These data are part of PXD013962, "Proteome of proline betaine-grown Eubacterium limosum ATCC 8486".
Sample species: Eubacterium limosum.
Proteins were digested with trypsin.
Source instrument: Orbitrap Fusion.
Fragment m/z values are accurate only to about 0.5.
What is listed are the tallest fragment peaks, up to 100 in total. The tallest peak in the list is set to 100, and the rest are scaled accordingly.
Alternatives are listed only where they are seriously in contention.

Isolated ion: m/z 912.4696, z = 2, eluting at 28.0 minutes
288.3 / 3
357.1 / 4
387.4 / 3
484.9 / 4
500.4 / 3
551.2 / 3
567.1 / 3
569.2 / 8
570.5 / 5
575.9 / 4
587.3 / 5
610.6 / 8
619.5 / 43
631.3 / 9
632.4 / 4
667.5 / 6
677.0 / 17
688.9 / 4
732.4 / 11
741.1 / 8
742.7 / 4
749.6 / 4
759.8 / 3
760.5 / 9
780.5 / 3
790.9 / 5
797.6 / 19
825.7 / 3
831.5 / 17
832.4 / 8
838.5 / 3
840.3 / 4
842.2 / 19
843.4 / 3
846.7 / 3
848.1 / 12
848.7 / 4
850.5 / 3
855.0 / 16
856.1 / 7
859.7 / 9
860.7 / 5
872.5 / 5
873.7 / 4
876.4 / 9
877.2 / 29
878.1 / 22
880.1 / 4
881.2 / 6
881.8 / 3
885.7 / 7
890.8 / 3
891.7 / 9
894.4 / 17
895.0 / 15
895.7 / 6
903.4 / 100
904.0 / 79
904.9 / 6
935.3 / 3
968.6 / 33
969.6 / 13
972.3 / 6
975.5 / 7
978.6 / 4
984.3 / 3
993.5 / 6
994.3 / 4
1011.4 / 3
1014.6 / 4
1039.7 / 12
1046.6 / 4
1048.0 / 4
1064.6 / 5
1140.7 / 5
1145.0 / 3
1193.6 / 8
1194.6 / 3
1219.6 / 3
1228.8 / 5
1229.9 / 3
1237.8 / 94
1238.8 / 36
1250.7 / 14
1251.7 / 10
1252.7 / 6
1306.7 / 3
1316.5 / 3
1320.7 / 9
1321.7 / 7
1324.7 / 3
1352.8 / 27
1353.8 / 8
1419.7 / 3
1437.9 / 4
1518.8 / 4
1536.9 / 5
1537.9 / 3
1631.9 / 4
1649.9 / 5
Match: ETLQDPTAHAEMLVIR, secure
Modified residues: none; Elemental formula: C78H130N22O26S; Error: -0.0 ppm; Share of listed intensity explained: 55%; Cleavages seen: 15 of 15; Stretches of unproven order: none
Fragment annotation: 288.3 (y2), 387.4 (y3), 484.9 (y8++), 500.4 (y4), 569.2 (b5-H2O), 587.3 (b5), 619.5 (y11++), 631.3 (y5), 632.4 (y5 iso1), 677.0 (y12++), 741.1 (y13++), 760.5 (y6), 797.6 (y14++), 831.5 (y7), 832.4 (y7 iso1), 838.5 (b8-H2O), 848.1 (y15++), 903.4 (precursor-H2O++), 968.6 (y8), 969.6 (y8 iso1), 975.5 (b9-H2O), 993.5 (b9), 1039.7 (y9), 1046.6 (b10-H2O), 1064.6 (b10), 1140.7 (y10), 1193.6 (b11), 1194.6 (b11 iso1), 1237.8 (y11), 1238.8 (y11 iso1), 1306.7 (b12-H2O), 1324.7 (b12), 1352.8 (y12), 1353.8 (y12 iso1), 1419.7 (b13-H2O), 1518.8 (b14-H2O), 1536.9 (b14), 1537.9 (b14 iso1), 1631.9 (b15-H2O), 1649.9 (b15)